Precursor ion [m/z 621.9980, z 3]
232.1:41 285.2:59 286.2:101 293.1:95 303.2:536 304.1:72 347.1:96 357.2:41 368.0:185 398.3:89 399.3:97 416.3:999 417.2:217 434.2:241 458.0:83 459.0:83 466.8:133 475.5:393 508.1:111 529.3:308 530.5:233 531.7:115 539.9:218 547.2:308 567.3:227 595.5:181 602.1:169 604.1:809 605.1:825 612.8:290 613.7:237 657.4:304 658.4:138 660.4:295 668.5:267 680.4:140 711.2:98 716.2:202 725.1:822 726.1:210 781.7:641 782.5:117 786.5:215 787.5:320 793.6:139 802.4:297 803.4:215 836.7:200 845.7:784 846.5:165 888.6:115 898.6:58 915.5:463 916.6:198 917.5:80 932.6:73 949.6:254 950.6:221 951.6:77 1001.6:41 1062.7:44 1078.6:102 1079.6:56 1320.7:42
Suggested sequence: (+57.02)-KADTDTLLYEQIIQR [40%] or KAD(+57.02)TDTLLYEQIIQR [20%] or K(+57.02)ADTDTLLYEQIIQR [10%]
The doubt is over which residue is modified.
Measured neutral mass: 1862.972 Da
What each peak is, taking the likeliest candidate: 285.2 is y2-H2O, 303.2 is y2, 398.3 is y3-H2O, 399.3 is y3-NH3, 416.3 is y3, 417.2 is y3 isotope, 475.5 is y7 2+, 529.3 is y4, 539.9 is b9 2+, 595.5 is b10-H2O 2+, 604.1 is b10 2+, 657.4 is y5, 658.4 is y5 isotope, 668.5 is b11 2+, 725.1 is b12 2+, 781.7 is b13 2+, 786.5 is y6, 802.4 is b7, 845.7 is b14 2+, 898.6 is b8-NH3, 915.5 is b8, 916.6 is b8 isotope, 932.6 is y7-NH3, 949.6 is y7, 1062.7 is y8, 1078.6 is b9, 1079.6 is b9 isotope

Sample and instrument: Organism(s): Saccharomyces cerevisiae. Sample conditions: material: Snf2-GFP affinity purification; extract: GFP nanobody pull-down, in-gel trypsin digest. Proteins were digested with trypsin. Tandem mass spectra were obtained on Orbitrap Fusion. The fragment scans are low resolution (about ±0.5 m/z).